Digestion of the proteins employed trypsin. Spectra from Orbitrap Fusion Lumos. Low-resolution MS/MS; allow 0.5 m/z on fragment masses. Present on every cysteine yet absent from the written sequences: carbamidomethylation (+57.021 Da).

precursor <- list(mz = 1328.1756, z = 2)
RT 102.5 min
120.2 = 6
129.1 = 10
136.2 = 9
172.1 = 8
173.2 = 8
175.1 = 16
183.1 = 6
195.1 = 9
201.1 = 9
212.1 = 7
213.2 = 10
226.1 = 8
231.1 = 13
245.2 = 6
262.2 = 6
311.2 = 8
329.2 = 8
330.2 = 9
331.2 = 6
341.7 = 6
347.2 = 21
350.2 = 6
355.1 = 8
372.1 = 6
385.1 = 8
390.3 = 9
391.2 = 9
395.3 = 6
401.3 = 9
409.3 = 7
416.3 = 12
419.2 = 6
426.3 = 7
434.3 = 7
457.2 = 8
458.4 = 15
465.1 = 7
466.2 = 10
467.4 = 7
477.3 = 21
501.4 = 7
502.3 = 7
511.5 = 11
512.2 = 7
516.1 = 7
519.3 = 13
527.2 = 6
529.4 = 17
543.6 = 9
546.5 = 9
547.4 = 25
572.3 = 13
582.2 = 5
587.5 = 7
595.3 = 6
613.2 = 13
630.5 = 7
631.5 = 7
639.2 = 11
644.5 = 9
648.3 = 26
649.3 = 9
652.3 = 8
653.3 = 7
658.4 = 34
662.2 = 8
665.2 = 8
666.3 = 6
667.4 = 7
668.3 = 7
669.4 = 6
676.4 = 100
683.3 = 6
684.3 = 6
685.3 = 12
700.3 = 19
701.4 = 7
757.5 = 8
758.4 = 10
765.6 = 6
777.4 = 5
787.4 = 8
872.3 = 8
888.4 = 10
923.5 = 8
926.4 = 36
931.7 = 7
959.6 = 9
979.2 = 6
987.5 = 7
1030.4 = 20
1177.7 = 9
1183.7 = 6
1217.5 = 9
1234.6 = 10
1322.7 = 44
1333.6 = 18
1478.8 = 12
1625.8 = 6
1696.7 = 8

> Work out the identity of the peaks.
175.1 [y1 +R], 262.2 [y2 +S], 409.3 [y3 +F], 572.3 [y4 +Y], 700.3 [y5 +Q], 926.4 [y7 +LI], 1322.7 [y11], 1478.8 [y13 +GV], 1625.8 [y14 +F], 347.2 [b3 +KAF], 434.3 [b4 +S], 547.4 [b5 +L], 676.4 [b6 +E], 888.4 [b8 +PD], 959.6 [b9 +A], 1030.4 [b10 +A], 1177.7 [b11 +F], 1234.6 [b12 +G], 1333.6 [b13 +V], 245.2 [y2-NH3], 683.3 [y5-NH3], 183.1 [b2-NH3], 329.2 [b3-H2O], 330.2 [b3-NH3], 416.3 [b4-H2O], 529.4 [b5-H2O], 658.4 [b6-H2O], 1217.5 [b12-NH3], 172.1 [a2], 519.3 [a5], 648.3 [a6], 120.2 [imm(F)], 136.2 [imm(Y)], 701.4 [y5 iso1]

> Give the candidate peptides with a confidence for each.
KAFSLEPDAAFGVPSPDLIQYFSR
How sure: near certain, 99%
Close rivals: none